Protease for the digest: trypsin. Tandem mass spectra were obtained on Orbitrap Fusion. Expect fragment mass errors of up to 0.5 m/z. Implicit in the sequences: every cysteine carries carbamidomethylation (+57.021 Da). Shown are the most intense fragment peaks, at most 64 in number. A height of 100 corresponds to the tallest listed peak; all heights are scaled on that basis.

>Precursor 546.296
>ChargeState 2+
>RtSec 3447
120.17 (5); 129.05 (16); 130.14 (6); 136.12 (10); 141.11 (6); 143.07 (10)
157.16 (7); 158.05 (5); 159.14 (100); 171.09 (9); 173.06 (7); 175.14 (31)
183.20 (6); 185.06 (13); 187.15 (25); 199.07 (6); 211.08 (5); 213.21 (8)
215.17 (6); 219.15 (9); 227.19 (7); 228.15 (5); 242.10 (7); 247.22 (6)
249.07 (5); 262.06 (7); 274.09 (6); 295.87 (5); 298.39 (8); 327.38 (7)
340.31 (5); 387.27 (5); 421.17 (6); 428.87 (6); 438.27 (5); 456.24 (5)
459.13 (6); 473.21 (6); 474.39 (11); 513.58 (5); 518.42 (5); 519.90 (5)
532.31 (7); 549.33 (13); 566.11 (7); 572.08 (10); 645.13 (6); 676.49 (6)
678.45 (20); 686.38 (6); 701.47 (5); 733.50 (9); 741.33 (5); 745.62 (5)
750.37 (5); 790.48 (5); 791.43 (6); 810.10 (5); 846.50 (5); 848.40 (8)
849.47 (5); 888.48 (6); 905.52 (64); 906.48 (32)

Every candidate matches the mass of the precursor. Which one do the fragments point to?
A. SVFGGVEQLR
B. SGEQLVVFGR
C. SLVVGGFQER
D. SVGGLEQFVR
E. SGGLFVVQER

Best fit: D
How many b and y ions does each candidate match? 5 for A, 3 for B, 3 for C, 9 for D and 2 for E.

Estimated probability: 0.99
Matched peaks: 175.14 is y1; 549.33 is y4; 678.45 is y5; 791.43 is y6; 848.40 is y7; 905.52 is y8; 187.15 is b2; 157.16 is y1-H2O; 532.31 is y4-NH3; 888.48 is y8-NH3; 159.14 is a2; 790.48 is a8; 120.17 is immonium F; 849.47 is y7 13C; 906.48 is y8 13C